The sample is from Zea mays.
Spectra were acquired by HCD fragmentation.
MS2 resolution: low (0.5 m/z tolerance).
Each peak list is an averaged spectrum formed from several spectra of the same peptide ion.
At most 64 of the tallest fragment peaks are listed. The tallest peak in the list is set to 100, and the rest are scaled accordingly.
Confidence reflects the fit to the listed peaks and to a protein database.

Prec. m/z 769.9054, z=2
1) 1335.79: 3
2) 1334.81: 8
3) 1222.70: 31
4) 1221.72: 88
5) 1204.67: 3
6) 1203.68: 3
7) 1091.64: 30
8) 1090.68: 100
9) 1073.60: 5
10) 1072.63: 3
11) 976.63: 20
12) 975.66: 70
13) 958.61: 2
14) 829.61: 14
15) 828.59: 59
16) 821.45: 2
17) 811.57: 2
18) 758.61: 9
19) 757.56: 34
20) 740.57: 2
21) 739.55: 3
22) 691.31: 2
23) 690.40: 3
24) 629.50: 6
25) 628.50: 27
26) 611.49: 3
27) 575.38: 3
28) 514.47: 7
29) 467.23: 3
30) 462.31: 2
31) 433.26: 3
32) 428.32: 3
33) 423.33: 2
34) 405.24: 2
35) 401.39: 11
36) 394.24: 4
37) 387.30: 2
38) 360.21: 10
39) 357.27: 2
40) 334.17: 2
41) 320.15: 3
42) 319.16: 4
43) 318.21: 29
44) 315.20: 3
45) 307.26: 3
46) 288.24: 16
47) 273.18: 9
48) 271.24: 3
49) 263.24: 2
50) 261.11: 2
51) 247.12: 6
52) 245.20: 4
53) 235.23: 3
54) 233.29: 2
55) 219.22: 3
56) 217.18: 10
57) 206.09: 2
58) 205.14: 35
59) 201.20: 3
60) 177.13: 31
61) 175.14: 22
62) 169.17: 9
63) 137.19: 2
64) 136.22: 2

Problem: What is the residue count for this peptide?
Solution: Residues: 13.

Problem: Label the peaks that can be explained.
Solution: y1 +R at 175.14, y2 +L at 288.24, y3 +I at 401.39, y4 +L at 514.47, y5 +N at 628.50, y6 +E at 757.56, y7 +A at 828.59, y8 +F at 975.66, y9 +D at 1090.68, y10 +M at 1221.72, y11 +I at 1334.81, b2 +GF at 205.14, b3 +I at 318.21, y2-NH3 at 271.24, y6-H2O at 739.55, y7-NH3 at 811.57, y8-NH3 at 958.61, y9-H2O at 1072.63, y9-NH3 at 1073.60, y10-H2O at 1203.68, y10-NH3 at 1204.67, a2 at 177.13, y5 M+1 at 629.50, y6 M+1 at 758.61, y7 M+1 at 829.61, y8 M+1 at 976.63, y9 M+1 at 1091.64, y10 M+1 at 1222.70, y11 M+1 at 1335.79

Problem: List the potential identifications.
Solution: GFIMDFAENLILR - 99%